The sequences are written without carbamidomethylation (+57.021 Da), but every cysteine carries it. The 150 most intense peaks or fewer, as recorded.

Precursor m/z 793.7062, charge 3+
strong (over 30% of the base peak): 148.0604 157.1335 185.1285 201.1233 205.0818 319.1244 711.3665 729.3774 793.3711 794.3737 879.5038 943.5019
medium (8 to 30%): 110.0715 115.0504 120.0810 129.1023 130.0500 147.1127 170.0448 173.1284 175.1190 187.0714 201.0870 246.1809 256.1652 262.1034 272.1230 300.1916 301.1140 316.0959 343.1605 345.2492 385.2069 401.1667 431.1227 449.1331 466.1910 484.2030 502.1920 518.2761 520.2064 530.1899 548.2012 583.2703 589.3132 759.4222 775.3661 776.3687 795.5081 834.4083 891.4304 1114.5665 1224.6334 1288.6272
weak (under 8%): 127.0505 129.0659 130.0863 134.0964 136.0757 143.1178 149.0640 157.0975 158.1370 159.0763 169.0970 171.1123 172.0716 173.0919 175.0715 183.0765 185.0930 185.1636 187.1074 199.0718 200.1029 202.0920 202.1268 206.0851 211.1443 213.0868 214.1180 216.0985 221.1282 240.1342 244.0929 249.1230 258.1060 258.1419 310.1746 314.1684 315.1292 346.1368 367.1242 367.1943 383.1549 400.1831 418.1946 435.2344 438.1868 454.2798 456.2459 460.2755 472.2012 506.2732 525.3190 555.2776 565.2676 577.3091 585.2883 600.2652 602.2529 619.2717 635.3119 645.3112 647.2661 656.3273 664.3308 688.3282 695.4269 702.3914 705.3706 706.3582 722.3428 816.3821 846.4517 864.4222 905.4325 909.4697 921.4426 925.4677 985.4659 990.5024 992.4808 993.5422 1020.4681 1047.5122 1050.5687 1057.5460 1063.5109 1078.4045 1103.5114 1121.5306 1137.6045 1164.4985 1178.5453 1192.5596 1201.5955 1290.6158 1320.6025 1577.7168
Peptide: AIAEAEAQSAEPSHIAAQEGVGGGE
How sure: 0.90
Modifications: none; Formula: C98H155N29O40; Calculated monoisotopic mass: 2378.0986 Da; Precursor mass error: -0.8 ppm; Share of listed intensity explained: 30%; Bonds covered: 11 of 24; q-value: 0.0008; Protein: Protein spinster-like isoform X1 (LOC118269028, A0A9R0E4G2); Protein's organism: Spodoptera frugiperda; Residues whose order the peaks leave open: A1-I2, Q8-G20
Matched peaks:
* 110.0715 = imm. H
* 130.0500 = y1-H2O
* 148.0604 = y1
* 149.0640 = y1 iso1
* 157.1335 = a2
* 158.1370 = a2 iso1
* 172.0716 = internal-GGG
* 185.1285 = b2
* 187.0714 = y2-H2O
* 205.0818 = y2
* 206.0851 = y2 iso1
* 214.1180 = internal-GVG
* 244.0929 = y3-H2O
* 256.1652 = b3
* 262.1034 = y3
* 272.1230 = internal-AEA
* 301.1140 = y4-H2O
* 314.1684 = internal-IAE
* 315.1292 = internal-QEG
* 319.1244 = y4
* 343.1605 = internal-EGVG
* 367.1943 = b4-H2O
* 385.2069 = b4
* 400.1831 = y5-H2O
* 401.1667 = internal-AEAE
* 418.1946 = y5
* 435.2344 = internal-PSHI
* 456.2459 = b5
* 506.2732 = internal-PSHIA
* 577.3091 = internal-PSHIAA
* 585.2883 = b6
* 656.3273 = b7
* 1290.6158 = y14-H2O
* 1577.7168 = y17-H2O

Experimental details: The study's record names Spodoptera frugiperda and Trichoplusia ni. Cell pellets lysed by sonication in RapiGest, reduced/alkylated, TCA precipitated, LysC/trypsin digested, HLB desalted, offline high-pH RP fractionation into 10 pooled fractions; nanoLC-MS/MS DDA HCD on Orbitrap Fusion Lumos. Conditions of this sample: strain: Sf21; material: cells; extract: tryptic peptides, high pH reversed-phase prefractionated; method: MaxQuant Andromeda peak list, HCD FTMS. The protease used was trypsin. These are deconvoluted peaks, so an ion of higher charge, the precursor included, can appear at its 1+ m/z.